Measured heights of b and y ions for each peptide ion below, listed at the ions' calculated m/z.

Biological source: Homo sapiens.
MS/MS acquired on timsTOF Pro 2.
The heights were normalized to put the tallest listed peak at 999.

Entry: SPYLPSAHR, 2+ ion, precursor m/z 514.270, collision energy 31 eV
348.155:609 <b3>
461.239:575 <b4>
567.300:999 <y5>
645.324:68 <b6>
680.384:164 <y6>
843.447:267 <y7>

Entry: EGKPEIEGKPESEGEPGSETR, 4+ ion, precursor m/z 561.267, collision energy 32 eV
276.167:478 <y2>
323.661:192 <y6++>
405.209:459 <y3>
492.241:652 <y4>
541.262:372 <b5>
549.263:422 <y5>
641.320:974 <b12++>
646.315:999 <y6>
654.346:285 <b6>
734.352:527 <b14++>
783.388:366 <b7>
798.873:459 <b15++>
832.380:366 <y8>
840.410:273 <b8>
1274.550:254 <y12>

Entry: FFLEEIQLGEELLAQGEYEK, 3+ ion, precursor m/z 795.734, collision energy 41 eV
525.777:959 <y9++>
537.271:535 <b4>
625.283:555 <y5>
753.341:666 <y6>
824.378:787 <y7>
907.456:323 <b7>
937.463:131 <y8>
1179.589:121 <y10>
1308.632:545 <y11>
1335.647:999 <b11>

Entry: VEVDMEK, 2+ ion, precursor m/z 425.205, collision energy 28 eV
229.118:409 <b2>
328.187:209 <b3>
407.196:631 <y3>
443.214:241 <b4>
522.223:304 <y4>
621.291:500 <y5>
750.334:999 <y6>

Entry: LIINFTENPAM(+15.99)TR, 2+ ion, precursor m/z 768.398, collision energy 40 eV
227.175:623 <b2>
340.259:586 <b3>
454.302:752 <b4>
494.239:532 <y4>
591.292:513 <y5>
702.419:82 <b6>
705.335:678 <y6>
831.461:678 <b7>
834.377:522 <y7>
935.425:422 <y8>
1042.557:339 <b9>
1082.494:742 <y9>
1113.594:367 <b10>
1196.536:999 <y10>
1309.620:770 <y11>

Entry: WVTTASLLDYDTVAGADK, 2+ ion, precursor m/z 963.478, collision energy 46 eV
286.155:999 <b2>
390.198:662 <y4>
461.235:358 <y5>
559.287:337 <b5>
646.320:489 <b6>
661.352:771 <y7>
776.378:727 <y8>
872.488:619 <b8>
939.442:847 <y9>
987.515:554 <b9>
1054.469:749 <y10>
1167.553:510 <y11>
1265.605:217 <b11>
1280.637:478 <y12>
1367.669:130 <y13>
1438.706:98 <y14>
1536.758:304 <b14>
1539.754:402 <y15>
1640.801:337 <y16>

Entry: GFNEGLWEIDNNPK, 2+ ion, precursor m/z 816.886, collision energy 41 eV
244.166:346 <y2>
319.140:294 <b3>
448.183:52 <b4>
472.251:308 <y4>
505.204:308 <b5>
587.278:393 <y5>
618.288:369 <b6>
700.362:455 <y6>
804.367:260 <b7>
829.405:999 <y7>
933.410:189 <b8>
1015.484:663 <y8>
1046.494:294 <b9>
1128.568:204 <y9>
1185.590:374 <y10>
1275.564:151 <b11>
1314.632:275 <y11>
1428.675:118 <y12>

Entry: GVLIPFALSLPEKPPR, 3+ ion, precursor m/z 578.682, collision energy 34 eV
362.211:721 <y6++>
369.224:953 <y3>
462.269:185 <y8++>
626.362:176 <y5>
627.864:749 <y11++>
676.390:611 <y12++>
723.415:629 <y6>
836.499:675 <y7>
923.531:611 <y8>
1108.677:999 <b11>
1351.773:426 <y12>

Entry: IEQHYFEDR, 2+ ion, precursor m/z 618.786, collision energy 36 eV
290.146:276 <y2>
371.193:701 <b3>
419.188:595 <y3>
508.251:893 <b4>
566.257:872 <y4>
671.315:478 <b5>
729.320:999 <y5>
866.379:903 <y6>
947.426:510 <b7>
994.438:999 <y7>
1062.453:255 <b8>
1123.480:946 <y8>

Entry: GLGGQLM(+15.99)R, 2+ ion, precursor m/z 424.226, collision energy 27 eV
322.154:555 <y2>
435.238:576 <y3>
563.297:853 <y4>
620.318:493 <y5>
673.334:375 <b7>
677.340:999 <y6>

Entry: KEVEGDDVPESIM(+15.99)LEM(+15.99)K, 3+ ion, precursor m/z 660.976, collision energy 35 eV
258.145:129 <b2>
294.148:368 <y2>
486.256:189 <b4>
536.275:323 <y4>
543.277:408 <b5>
555.264:537 <y9++>
658.304:591 <b6>
683.310:263 <y5>
773.331:422 <b7>
796.394:249 <y6>
844.390:278 <b15++>
872.400:999 <b8>
883.426:487 <y7>
969.452:338 <b9>
1012.469:403 <y8>
1098.495:189 <b10>
1109.522:462 <y9>
1185.527:428 <b11>
1445.646:353 <b13>

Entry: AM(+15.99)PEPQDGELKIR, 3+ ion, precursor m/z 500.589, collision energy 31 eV
288.203:109 <y2>
415.740:439 <y7++>
416.298:289 <y3>
479.769:506 <y8++>
528.296:999 <y9++>
529.382:150 <y4>
641.344:397 <y11++>
658.425:88 <y5>
715.446:610 <y6>
830.473:251 <y7>
958.532:301 <y8>
1055.584:556 <y9>
1184.627:213 <y10>